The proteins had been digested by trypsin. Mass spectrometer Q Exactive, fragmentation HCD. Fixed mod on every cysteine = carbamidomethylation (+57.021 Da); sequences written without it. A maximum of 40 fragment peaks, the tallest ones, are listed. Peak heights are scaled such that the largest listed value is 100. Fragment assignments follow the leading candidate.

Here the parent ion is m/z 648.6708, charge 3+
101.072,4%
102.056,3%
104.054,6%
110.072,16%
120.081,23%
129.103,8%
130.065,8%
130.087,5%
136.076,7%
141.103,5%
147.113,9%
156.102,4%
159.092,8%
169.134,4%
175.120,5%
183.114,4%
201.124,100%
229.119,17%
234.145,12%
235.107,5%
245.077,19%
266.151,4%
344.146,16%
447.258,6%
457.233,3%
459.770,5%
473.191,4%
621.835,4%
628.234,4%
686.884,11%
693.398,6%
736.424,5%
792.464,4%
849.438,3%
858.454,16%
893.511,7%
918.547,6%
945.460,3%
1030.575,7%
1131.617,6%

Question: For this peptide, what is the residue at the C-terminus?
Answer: Lysine (K).

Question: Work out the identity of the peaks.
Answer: y1 147.113, y2 234.145, y4 447.258, y6 693.398, y7 792.464, y8 893.511, y9 1030.575, y10 1131.617, y12^2+ 686.884, y13^2+ 736.424, y15^2+ 858.454, b2 229.119, b3 344.146, b4 473.191, y1-18 129.103, y1-17 130.087, y11-17^2+ 621.835, a2 201.124, internal-DE 245.077, internal-IDEV 457.233, imm(Q) 101.072, imm(E) 102.056, imm(H) 110.072, imm(F) 120.081

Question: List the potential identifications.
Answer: DIDEVLQTHTVFVNVSK - 0.99

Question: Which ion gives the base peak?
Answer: The ion a2 accounts for m/z 201.124: the first 2 residues (DI), charge 1+, minus CO.

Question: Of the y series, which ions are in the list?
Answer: y1, y2, y4, y6, y7, y8, y9, y10, y12, y13 and y15.

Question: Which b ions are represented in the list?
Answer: b2, b3 and b4.